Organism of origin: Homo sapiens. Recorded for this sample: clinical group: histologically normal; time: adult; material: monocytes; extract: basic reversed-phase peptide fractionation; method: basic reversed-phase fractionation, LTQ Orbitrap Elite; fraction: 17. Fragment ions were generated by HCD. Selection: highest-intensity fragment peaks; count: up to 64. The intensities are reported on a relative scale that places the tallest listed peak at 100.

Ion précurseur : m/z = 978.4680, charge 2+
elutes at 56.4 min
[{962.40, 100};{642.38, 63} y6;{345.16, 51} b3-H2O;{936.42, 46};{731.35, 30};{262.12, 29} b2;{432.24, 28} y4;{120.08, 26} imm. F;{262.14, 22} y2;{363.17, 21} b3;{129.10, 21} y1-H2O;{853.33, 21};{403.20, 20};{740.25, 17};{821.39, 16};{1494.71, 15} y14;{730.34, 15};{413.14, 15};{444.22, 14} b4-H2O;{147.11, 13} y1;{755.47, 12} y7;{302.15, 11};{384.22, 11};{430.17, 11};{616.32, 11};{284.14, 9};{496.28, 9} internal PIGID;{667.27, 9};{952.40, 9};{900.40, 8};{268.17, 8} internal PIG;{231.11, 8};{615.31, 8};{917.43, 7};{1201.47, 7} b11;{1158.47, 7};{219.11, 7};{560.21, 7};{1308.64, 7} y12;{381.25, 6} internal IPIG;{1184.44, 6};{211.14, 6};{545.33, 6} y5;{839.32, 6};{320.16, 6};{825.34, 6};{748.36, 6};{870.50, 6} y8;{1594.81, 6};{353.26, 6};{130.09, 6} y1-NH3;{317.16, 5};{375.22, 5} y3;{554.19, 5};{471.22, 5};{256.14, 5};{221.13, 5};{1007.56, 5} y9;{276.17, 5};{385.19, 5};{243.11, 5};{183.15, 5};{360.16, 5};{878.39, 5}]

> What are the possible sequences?
(carb)-AFTVGEGEDHDIPIGIDK
Est. probability: 0.99
Could also be: -

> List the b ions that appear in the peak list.
b2, b3 and b11.

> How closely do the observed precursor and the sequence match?
Error -3.0 ppm vs. calculated m/z 978.4709.